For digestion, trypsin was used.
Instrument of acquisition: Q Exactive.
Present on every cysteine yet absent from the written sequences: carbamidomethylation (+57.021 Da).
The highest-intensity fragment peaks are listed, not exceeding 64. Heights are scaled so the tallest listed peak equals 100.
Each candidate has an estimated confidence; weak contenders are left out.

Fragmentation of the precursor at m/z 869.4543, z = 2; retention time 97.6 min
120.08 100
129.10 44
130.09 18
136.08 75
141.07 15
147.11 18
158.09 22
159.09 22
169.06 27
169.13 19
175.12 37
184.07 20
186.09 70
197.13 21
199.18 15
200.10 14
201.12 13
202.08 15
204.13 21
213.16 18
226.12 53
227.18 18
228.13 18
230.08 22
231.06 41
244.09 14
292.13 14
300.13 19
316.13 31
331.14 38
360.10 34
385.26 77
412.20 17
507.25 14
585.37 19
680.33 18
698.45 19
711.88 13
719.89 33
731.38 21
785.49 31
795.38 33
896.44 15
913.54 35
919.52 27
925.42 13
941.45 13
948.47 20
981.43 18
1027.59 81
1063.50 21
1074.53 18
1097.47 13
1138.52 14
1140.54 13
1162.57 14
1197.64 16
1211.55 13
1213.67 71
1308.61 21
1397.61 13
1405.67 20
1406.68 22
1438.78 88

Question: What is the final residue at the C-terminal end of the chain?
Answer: That is arginine (R).

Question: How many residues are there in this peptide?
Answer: It has 15 residues.

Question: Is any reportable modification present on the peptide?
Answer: No.

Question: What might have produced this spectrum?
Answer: NANPQWNQSLSLPIR
Certainty: 0.99
Also possible: nothing close

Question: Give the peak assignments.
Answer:
y_1: 175.12
y_3: 385.26
y_5: 585.37
y_6: 698.45
y_7: 785.49
y_8: 913.54
y_9: 1027.59
y_10: 1213.67
y_12: 1438.78
y_12 2+: 719.89
b_2: 186.09
b_3: 300.13
b_2-NH3: 169.06
a_2: 158.09
int. PQW: 412.20
immonium W: 159.09

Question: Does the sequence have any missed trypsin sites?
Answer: None were missed.

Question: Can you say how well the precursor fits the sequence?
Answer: Since the calculated m/z is 869.4552, the error works out to -1.0 ppm.

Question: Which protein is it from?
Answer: Dysferlin, limb girdle muscular dystrophy 2B (autosomal recessive) (dysf, A0A8C4H4J8), residues 457 to 471.